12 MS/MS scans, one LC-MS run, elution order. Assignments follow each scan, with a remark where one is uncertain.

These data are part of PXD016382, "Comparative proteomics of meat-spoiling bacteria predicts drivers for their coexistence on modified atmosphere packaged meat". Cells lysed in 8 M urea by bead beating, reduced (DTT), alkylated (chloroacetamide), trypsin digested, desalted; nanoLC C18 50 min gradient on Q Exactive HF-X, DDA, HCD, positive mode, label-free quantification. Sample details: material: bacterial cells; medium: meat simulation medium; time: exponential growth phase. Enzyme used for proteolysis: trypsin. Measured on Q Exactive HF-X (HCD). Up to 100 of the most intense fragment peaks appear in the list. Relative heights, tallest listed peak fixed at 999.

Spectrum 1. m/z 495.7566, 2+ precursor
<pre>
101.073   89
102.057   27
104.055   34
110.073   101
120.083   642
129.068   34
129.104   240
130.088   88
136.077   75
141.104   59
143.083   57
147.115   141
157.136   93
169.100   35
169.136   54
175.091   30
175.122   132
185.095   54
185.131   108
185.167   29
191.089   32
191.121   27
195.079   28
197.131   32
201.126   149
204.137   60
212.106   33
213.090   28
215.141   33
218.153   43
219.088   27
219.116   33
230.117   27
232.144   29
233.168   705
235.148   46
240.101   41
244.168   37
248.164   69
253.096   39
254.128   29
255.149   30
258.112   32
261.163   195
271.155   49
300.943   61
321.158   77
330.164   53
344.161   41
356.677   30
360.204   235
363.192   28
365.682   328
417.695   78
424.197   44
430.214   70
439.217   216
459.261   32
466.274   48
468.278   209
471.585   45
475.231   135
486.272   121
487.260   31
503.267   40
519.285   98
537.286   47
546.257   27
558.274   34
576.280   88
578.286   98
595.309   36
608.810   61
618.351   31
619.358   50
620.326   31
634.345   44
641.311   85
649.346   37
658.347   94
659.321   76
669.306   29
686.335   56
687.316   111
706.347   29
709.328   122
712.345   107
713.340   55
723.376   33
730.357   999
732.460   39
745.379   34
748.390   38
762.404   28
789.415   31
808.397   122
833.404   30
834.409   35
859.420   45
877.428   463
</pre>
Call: IFAT[Dehydrated]TDANR (fairly high)
Share of listed intensity explained: 53%
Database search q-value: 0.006
Measured neutral mass: 989.499 Da
Residues whose order the peaks leave open: A7-N8
Ions assigned: y1 175.122, y3 360.204, y4 475.231, y5 576.280, y6 659.321, y6^2 330.164, y7 730.357, y7^2 365.682, y8 877.428, y8^2 439.217, b2 261.163, y2-H2O 271.155, y5-H2O 558.274, y6-H2O 641.311, y6-H2O^2 321.158, y7-H2O 712.345, y7-H2O^2 356.677, y8-H2O 859.420, y8-H2O^2 430.214, a2 233.168, int T[Dehydrated]T 185.095, int FA-CO 191.121, int FA 219.116, imm(F) 120.083

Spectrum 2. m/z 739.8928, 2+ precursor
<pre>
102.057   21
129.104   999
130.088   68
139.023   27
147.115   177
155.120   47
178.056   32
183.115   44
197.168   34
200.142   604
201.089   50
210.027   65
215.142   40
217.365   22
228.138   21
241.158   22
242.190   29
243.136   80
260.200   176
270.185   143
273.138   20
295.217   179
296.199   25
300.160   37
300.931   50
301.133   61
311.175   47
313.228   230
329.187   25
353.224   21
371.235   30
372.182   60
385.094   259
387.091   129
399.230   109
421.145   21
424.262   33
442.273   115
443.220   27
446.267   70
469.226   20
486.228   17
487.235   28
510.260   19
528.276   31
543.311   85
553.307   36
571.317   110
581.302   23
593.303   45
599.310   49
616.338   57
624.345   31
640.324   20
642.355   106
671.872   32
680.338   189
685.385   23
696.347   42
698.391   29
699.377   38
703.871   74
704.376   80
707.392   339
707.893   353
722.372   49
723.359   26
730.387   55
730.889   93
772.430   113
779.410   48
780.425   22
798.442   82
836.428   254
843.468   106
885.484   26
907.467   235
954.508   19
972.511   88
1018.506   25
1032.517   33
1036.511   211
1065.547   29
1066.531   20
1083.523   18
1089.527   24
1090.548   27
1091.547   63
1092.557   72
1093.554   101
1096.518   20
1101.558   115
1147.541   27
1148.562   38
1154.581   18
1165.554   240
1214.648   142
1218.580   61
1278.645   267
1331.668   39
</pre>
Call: AKLEEAGVSM[Oxidation]GEIK at M+1 (high)
Share of listed intensity explained: 77%
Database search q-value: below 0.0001
Measured neutral mass: 1477.771 Da (M+1 peak)
Residues whose order the peaks leave open: G11-E12
Ions assigned: y1 147.115, y2 260.200, y4 446.267, y5 593.303, y6 680.338, y7 779.410, y8 836.428, y9 907.467, y10 1036.511, y11 1165.554, y12 1278.645, y13^2 703.871, b2 200.142, b3 313.228, b4 442.273, b5 571.317, b6 642.355, b7 699.377, b8 798.442, b9 885.484, b10 1032.517, b12 1218.580, b13 1331.668, y1-H2O 129.104, y1-NH3 130.088, y2-H2O 242.190, y3-H2O 371.235, y6-CH4SO 616.338, y8-CH4SO 772.430, y9-CH4SO 843.468, y10-CH4SO 972.511, y10-H2O 1018.506, y11-CH4SO 1101.558, y11-H2O 1147.541, y12-CH4SO 1214.648, y13-CH4SO^2 671.872, b2-NH3 183.115, b3-H2O 295.217, b3-NH3 296.199, b4-H2O 424.262, b5-H2O 553.307, b6-H2O 624.345, b12-CH4SO 1154.581, parent-CH4SO^2 707.392, parent-H2O^2 730.387, int EA 201.089, int LE-CO 215.142, int AGV 228.138, int LE 243.136, int GEI 300.160, int LEE 372.182, int SM[Oxidation]GE 421.145, int LEEA 443.220, imm(E) 102.057, y13^2 13C 704.376, parent-CH4SO^2 13C 707.893, parent-H2O^2 13C 730.889

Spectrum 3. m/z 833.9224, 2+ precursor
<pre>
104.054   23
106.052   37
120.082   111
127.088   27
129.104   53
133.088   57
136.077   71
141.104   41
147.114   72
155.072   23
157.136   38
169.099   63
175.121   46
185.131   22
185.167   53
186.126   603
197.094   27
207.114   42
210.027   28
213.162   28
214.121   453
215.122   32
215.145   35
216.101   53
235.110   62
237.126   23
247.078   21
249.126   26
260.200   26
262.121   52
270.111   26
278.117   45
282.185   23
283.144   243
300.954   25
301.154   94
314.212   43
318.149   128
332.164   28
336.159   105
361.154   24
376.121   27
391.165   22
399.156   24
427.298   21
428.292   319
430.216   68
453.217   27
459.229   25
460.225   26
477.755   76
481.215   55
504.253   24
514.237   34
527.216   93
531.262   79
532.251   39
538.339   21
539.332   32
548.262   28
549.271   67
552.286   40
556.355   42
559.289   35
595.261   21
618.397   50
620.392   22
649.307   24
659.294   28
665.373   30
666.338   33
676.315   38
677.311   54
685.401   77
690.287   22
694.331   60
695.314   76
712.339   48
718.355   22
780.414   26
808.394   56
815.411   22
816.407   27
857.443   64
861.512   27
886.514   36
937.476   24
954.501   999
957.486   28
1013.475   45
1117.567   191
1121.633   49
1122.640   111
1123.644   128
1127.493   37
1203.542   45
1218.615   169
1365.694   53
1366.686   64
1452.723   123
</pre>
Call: NVSFTYPGDEQPALK at M+1 (high)
Share of listed intensity explained: 73%
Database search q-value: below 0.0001
Measured neutral mass: 1665.830 Da (M+1 peak)
Residues whose order the peaks leave open: N1-V2, G8-D9, P12-A13
Ions assigned: y1 147.114, y2 260.200, y4 428.292, y5 556.355, y6 685.401, y8 857.443, y9 954.501, y9^2 477.755, y10 1117.567, y10^2 559.289, y11 1218.615, y12 1365.694, y13 1452.723, b2 214.121, b3 301.154, b5 549.271, b6 712.339, y1-H2O 129.104, y3-NH3 314.212, y5-NH3 539.332, y9-NH3 937.476, y13-NH3^2 718.355, b2-NH3 197.094, b3-H2O 283.144, b4-H2O 430.216, b5-H2O 531.262, b5-NH3 532.251, b6-H2O 694.331, b6-NH3 695.314, a2 186.126, int PA-CO 141.104, int AL-CO 157.136, int PA 169.099, int AL 185.131, int SF-CO 207.114, int SF 235.110, int FT 249.126, int PGD 270.111, int PAL 282.185, int YPG 318.149, int SFT 336.159, int PGDE 399.156, int PGDEQ 527.216, imm(F) 120.082, imm(Y) 136.077, b2 13C 215.122, y12 13C 1366.686

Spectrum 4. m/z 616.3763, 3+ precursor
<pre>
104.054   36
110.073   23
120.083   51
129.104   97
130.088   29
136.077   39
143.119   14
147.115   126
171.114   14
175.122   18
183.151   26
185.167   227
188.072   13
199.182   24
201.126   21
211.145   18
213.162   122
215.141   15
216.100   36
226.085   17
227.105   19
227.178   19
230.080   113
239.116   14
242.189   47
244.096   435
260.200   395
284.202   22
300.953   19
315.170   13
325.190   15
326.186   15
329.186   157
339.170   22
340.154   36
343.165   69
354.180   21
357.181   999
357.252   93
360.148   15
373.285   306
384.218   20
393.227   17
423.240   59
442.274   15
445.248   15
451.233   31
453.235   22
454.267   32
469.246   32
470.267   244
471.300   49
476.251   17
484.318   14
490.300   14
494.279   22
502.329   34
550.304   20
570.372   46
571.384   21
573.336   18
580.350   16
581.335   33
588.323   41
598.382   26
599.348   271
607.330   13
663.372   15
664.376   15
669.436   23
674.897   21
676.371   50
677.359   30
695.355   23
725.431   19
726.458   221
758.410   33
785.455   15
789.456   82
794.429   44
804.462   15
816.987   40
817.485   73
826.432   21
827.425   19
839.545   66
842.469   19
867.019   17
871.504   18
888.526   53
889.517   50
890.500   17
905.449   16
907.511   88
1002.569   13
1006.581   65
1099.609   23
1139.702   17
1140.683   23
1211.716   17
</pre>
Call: IVALTHASNVLGVVNPIK at M+2 (medium); or IVALTHASN[Deamidated]VLGVVNPIK at M+1 (very low)
A deamidated peptide is hard to tell from a heavier isotope of the unmodified one.
From protein: Cysteine desulfurase (KII88_08160, A0AB35G0Z5)
Measured neutral mass: 1846.107 Da (M+2 peak)
Ions assigned (best match): y1 147.115, y2 260.200, y3 357.252, y4 471.300, y5 570.372, y6 669.436, y7 726.458, y8 839.545, y11 1139.702, y16^2 816.987, b2 213.162, b3 284.202, b9 907.511, b10 1006.581, y1-H2O 129.104, y1-NH3 130.088, y2-H2O 242.189, y4-NH3 454.267, b9-H2O^2 445.248, a2 185.167, int NPI 325.190, int ALTH 423.240, imm(H) 110.073, y16^2 13C 817.485

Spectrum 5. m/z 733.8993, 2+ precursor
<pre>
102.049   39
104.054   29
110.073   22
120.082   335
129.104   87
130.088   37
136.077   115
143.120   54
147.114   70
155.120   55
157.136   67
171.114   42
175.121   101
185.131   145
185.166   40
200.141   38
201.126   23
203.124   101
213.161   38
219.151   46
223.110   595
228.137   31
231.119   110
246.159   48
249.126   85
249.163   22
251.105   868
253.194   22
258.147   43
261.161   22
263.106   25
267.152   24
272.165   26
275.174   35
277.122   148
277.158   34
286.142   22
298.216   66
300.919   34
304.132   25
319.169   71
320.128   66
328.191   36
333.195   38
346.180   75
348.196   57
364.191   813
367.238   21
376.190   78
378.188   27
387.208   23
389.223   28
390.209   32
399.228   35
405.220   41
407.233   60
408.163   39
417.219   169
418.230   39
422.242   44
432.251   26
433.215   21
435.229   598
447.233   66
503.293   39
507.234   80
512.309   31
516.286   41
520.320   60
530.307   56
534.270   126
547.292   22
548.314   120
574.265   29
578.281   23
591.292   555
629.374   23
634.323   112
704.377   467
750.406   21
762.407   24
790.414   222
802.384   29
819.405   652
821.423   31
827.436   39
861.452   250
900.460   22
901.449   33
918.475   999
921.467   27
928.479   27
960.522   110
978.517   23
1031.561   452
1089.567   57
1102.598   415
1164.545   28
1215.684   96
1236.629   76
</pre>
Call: SYLAIVDLGSNSAR at M+1 (high)
Share of listed intensity explained: 72%
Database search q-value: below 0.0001
Measured neutral mass: 1465.784 Da (M+1 peak)
Residues whose order the peaks leave open: S1-Y2
Ions assigned: y1 175.121, y2 246.159, y3 333.195, y4 447.233, y5 534.270, y6 591.292, y7 704.377, y8 819.405, y9 918.475, y10 1031.561, y10^2 516.286, y11 1102.598, y12 1215.684, b2 251.105, b3 364.191, b4 435.229, b5 548.314, b7 762.407, y6-NH3 574.265, y8-NH3 802.384, y9-H2O 900.460, y9-NH3 901.449, b3-H2O 346.180, b4-H2O 417.219, b5-H2O 530.307, b6-H2O 629.374, a2 223.110, a4 407.233, a5 520.320, int LG-CO 143.120, int LA-CO 157.136, int LG 171.114, int LA 185.131, int IV-CO 185.166, int IV 213.161, int YL-CO 249.163, int LGS 258.147, int YL 277.158, int DLG 286.142, int LAI 298.216, int IVD 328.191, int YLA 348.196, int AIVD 399.228, imm(Y) 136.077

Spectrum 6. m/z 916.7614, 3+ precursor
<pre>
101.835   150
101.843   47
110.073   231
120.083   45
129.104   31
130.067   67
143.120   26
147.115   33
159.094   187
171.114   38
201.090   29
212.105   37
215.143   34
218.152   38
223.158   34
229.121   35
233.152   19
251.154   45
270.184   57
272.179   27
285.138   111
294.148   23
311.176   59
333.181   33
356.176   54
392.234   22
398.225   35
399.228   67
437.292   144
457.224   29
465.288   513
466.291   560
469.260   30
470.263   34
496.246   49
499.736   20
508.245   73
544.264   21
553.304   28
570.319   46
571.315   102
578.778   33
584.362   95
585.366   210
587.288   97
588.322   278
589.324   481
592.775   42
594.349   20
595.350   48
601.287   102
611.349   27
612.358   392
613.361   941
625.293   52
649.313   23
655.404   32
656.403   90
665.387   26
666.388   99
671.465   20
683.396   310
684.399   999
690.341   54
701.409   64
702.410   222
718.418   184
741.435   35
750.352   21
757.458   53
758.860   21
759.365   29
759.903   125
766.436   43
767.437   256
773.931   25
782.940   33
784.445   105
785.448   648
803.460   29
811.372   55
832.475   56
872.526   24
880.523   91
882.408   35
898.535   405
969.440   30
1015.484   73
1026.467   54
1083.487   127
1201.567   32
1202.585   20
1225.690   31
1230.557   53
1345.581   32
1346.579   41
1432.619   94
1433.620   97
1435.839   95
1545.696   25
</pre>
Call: NPVNGHAPNNWLSDFGGSAWEYDAK at M+2 (high)
Share of listed intensity explained: 18%
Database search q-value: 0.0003
From protein: Alpha-glucosidase (KIJ07_08160, A0ABS7V4R3)
Measured neutral mass: 2747.262 Da (M+2 peak)
Residues whose order the peaks leave open: N1-P2, N4-A7, P8-N10
Ions assigned: y1 147.115, y2 218.152, y3 333.181, y4 496.246, y5 625.293, y6 811.372, y7 882.408, y8 969.440, y9 1026.467, y10 1083.487, y11 1230.557, y12 1345.581, y13 1432.619, y14 1545.696, b2 212.105, b3 311.176, b7 690.341, b10 1015.484, b10^2 508.245, b11 1201.567, b11^2 601.287, b14^2 758.860, y1-H2O 129.104, b3-NH3 294.148, b10-NH3^2 499.736, b11-NH3^2 592.775, b12-NH3^2 649.313, b14-NH3^2 750.352, imm(H) 110.073, imm(F) 120.083, imm(W) 159.094, b14^2 13C 759.365, y12 13C 1346.579, y13 13C 1433.620

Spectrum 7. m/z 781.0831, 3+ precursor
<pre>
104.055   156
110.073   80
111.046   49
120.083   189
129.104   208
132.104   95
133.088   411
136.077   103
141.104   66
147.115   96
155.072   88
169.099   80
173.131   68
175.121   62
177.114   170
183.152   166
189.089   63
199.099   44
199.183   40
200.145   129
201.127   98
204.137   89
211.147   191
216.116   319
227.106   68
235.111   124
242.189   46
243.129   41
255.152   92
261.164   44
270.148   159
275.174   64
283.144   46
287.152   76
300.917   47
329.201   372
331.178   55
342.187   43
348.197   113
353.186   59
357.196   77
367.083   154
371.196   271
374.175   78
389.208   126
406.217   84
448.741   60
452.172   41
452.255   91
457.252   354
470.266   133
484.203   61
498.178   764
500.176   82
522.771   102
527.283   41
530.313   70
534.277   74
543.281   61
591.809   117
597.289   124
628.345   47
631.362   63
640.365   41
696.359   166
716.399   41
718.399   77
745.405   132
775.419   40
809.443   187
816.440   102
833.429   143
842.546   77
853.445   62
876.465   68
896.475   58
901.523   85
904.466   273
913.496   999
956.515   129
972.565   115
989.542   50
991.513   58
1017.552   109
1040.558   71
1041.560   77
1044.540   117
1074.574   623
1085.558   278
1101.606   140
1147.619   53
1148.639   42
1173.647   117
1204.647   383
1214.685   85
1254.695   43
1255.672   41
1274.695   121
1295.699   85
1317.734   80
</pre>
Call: MTNHIVLFEPLMPANTGNIAR at M+2 (high)
Share of listed intensity explained: 31%
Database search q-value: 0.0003
Measured neutral mass: 2340.227 Da (M+2 peak)
Residues whose order the peaks leave open: M1-H4, G17-A20
Ions assigned: y1 175.121, y5 530.313, y6 631.362, y7 745.405, y8 816.440, y9 913.496, y9^2 457.252, y10 1044.540, y10^2 522.771, b4 484.203, b5 597.289, b6 696.359, b7 809.443, b8 956.515, b9 1085.558, b9^2 543.281, b10^2 591.809, b11 1295.699, y9-NH3 896.475, y9-NH3^2 448.741, b9-H2O^2 534.277, int PAN 283.144, int PLM 342.187, int FEP 374.175, imm(M) 104.055, imm(H) 110.073, imm(F) 120.083

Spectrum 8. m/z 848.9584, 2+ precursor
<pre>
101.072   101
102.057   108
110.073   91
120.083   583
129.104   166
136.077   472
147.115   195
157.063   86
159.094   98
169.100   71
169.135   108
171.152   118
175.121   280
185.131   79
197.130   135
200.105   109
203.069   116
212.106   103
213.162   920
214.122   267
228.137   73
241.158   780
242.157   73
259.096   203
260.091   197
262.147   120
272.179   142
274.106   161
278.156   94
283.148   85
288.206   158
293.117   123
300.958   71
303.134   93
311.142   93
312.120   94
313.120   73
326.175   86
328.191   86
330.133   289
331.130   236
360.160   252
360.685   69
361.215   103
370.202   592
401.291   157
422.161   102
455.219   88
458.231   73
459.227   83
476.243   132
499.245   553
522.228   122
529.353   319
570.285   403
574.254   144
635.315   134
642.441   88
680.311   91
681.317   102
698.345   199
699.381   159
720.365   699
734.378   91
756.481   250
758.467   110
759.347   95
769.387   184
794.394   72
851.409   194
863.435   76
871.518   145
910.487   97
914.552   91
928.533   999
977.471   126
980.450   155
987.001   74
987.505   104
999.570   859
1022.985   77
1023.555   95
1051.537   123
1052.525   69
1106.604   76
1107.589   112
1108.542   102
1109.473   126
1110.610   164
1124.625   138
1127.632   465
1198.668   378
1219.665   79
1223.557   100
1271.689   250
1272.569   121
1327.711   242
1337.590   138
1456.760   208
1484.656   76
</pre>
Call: [Delta:H(2)C(2)]-TLEEAQAGDNIGALLR (fairly high)
Share of listed intensity explained: 54%
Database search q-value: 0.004
Measured neutral mass: 1695.902 Da
Residues whose order the peaks leave open: T1-L2, G12-A13
Ions assigned: y1 175.121, y2 288.206, y3 401.291, y5 529.353, y6 642.441, y7 756.481, y8 871.518, y9 928.533, y10 999.570, y11 1127.632, y12 1198.668, y13 1327.711, y14 1456.760, b2 241.158, b3 370.202, b4 499.245, b5 570.285, b6 698.345, b7 769.387, y11-NH3 1110.610, y14-NH3^2 720.365, b6-NH3 681.317, a2 213.162, int AL 185.131, int AQ 200.105, int NI 228.137, int EE 259.096, int EEA-H2O 312.120, int EEA 330.133, imm(Q) 101.072, imm(E) 102.057

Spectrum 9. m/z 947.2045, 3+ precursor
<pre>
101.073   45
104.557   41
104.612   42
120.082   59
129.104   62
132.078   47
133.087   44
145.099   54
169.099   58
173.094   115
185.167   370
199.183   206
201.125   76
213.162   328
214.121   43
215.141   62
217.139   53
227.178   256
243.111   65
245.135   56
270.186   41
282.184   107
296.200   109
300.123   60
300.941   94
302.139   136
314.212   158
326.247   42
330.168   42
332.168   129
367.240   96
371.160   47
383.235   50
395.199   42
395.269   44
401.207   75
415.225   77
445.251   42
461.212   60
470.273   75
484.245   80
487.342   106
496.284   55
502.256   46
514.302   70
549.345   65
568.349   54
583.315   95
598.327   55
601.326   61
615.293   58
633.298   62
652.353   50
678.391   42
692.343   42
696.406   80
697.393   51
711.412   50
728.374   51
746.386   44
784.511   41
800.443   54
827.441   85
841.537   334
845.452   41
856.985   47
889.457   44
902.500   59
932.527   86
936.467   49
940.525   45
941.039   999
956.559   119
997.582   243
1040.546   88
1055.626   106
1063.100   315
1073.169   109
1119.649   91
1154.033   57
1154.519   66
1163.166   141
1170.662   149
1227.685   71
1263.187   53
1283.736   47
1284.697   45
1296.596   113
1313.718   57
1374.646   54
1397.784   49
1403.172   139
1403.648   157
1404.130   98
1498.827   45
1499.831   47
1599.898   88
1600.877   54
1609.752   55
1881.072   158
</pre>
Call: VLTAESIMIPALTTNIDVDGPTVALRK at M+1 (high)
Share of listed intensity explained: 68%
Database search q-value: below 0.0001
Measured neutral mass: 2838.592 Da (M+1 peak)
Residues whose order the peaks leave open: V1-L2, P10-A11, P21-V23, A24-K27
Ions assigned: y4 487.342, y7 784.511, y8 841.537, y9 956.559, y10 1055.626, y11 1170.662, y12 1283.736, y13 1397.784, y14 1498.827, y15 1599.898, y15^2 800.443, y16^2 856.985, y18 1881.072, y18^2 941.039, y19^2 997.582, y20^2 1063.100, y21^2 1119.649, y22^2 1163.166, y23^2 1227.685, y24^2 1263.187, y25^2 1313.718, b2 213.162, b3 314.212, b5 514.302, b6 601.326, b8 845.452, y1-H2O 129.104, y9-NH3^2 470.273, y18-NH3^2 932.527, b3-H2O 296.200, b4-H2O 367.240, b5-H2O 496.284, b6-H2O 583.315, b7-H2O 696.406, b8-H2O 827.441, b9-H2O 940.525, a2 185.167, int TA-CO 145.099, int PA 169.099, int TA 173.094, int SI 201.125, int LT 215.141, int IM-CO 217.139, int IM 245.135, int IPA 282.184, int TAE 302.139, int ESI 330.168, int SIM 332.168, int DGPT 371.160, int PALT 383.235, int IPAL 395.269, int AESI 401.207, int LTAE 415.225, int SIMI 445.251, int ESIM 461.212, int PALTTN 598.327, y14 13C 1499.831

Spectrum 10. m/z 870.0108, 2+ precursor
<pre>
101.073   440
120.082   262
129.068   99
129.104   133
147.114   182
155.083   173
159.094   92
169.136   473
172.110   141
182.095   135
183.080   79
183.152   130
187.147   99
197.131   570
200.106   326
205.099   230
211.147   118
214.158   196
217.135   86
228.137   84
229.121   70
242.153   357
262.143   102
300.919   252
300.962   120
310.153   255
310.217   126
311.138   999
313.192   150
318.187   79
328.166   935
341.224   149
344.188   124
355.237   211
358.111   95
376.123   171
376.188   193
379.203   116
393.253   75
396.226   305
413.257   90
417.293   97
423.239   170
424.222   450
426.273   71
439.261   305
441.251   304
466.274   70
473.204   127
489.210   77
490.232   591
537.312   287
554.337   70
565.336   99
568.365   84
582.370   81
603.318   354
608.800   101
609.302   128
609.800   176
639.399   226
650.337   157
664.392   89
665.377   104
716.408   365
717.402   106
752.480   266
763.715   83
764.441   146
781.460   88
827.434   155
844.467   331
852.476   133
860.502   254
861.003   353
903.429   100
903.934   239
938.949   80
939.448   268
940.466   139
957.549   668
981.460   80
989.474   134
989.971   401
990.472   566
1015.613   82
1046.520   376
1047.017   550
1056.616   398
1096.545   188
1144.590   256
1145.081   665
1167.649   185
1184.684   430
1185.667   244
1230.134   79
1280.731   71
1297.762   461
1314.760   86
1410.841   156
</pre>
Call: QAQILQVIQLLNNDK at M+1 (high)
Share of listed intensity explained: 53%
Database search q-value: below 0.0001
Measured neutral mass: 1738.007 Da (M+1 peak)
Residues whose order the peaks leave open: Q1-A2
Ions assigned: y1 147.114, y2 262.143, y3 376.188, y4 490.232, y5 603.318, y6 716.408, y7 844.467, y8 957.549, y9 1056.616, y10 1184.684, y11 1297.762, y12 1410.841, b2 200.106, b3 328.166, b4 441.251, b5 554.337, b7 781.460, y1-H2O 129.104, y4-NH3 473.204, y7-NH3 827.434, y10-NH3 1167.649, y11-NH3 1280.731, b2-H2O 182.095, b2-NH3 183.080, b3-H2O 310.153, b3-NH3 311.138, b4-H2O 423.239, b4-NH3 424.222, b5-NH3 537.312, b6-H2O 664.392, b6-NH3 665.377, b7-NH3 764.441, a1 101.073, a2 172.110, a4 413.257, parent-H2O^2 860.502, int QI-CO 214.158, int QV 228.137, int QI 242.153, int AQI 313.192, int LQV 341.224, int QIL 355.237, int AQIL 426.273, parent-H2O^2 13C 861.003

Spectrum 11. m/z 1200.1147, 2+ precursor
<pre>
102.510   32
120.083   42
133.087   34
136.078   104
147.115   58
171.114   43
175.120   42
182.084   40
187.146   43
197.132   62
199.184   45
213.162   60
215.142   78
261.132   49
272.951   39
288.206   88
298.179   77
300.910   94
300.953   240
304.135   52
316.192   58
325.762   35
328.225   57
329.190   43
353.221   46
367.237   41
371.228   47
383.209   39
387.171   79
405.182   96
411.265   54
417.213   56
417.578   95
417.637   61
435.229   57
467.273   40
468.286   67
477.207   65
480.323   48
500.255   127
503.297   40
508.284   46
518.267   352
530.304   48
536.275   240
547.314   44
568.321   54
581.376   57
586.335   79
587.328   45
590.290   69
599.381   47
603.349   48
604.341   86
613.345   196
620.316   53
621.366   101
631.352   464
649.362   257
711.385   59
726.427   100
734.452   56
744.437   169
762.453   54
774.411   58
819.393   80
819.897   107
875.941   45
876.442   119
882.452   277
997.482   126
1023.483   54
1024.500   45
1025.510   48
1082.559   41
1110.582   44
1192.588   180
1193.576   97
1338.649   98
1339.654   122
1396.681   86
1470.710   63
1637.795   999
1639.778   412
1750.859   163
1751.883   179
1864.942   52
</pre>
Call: IGYTTILPAMNNIN[Deamidated]GNFFELR (high)
Share of listed intensity explained: 53%
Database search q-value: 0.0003
From protein: Small ribosomal subunit biogenesis GTPase RsgA (rsgA, A0AB35FYI9)
Measured neutral mass: 2398.215 Da
Residues whose order the peaks leave open: I1-G2, Y3-T4, P8-M10, G15-N16, F17-E19
Ions assigned: y1 175.120, y2 288.206, y5 711.385, y7 882.452, y8 997.482, y9 1110.582, y11 1338.649, y14 1637.795, y14^2 819.393, y15 1750.859, y15^2 875.941, b2 171.114, b4 435.229, b5 536.275, b6 649.362, b7 762.453, b4-H2O 417.213, b5-H2O 518.267, b6-H2O 631.352, b7-H2O 744.437, a5 508.284, a6 621.366, a7 734.452, int TI-CO 187.146, int TI-H2O 197.132, int TI 215.142, int TTI-H2O 298.179, int TTI 316.192, int TIL 328.225, imm(F) 120.083, imm(Y) 136.078, y14^2 13C 819.897, y11 13C 1339.654

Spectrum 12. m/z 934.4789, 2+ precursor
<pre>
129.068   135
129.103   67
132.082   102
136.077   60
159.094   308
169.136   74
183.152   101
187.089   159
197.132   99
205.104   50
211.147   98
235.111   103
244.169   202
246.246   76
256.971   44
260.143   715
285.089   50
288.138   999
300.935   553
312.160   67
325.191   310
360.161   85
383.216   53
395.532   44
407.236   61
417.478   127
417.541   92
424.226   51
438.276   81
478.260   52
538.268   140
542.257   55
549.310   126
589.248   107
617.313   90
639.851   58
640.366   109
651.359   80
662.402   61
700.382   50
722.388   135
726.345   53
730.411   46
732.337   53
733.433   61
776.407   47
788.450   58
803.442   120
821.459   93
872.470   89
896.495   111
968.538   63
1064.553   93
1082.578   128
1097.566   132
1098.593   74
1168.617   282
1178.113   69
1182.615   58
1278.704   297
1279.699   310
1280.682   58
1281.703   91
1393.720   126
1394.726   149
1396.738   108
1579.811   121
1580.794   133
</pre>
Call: TWWDPVWYAIAAYPK at M+1 (high)
Share of listed intensity explained: 47%
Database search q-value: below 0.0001
From protein: 1-acyl-sn-glycerol-3-phosphate acyltransferase (KIJ07_06535, A0ABS7V4L1)
Measured neutral mass: 1866.943 Da (M+1 peak)
Residues whose order the peaks leave open: T1-W2, P5-V6, A9-I10, P14-K15
Ions assigned: y2 244.169, y3 407.236, y5 549.310, y7 733.433, y8 896.495, y9 1082.578, y11 1278.704, y11^2 639.851, y12 1393.720, y13 1579.811, b2 288.138, b4 589.248, y1-H2O 129.103, a2 260.143, int DPV 312.160, int PVW 383.216, int PVWYA 617.313, imm(Y) 136.077, imm(W) 159.094, y11 13C 1279.699, y12 13C 1394.726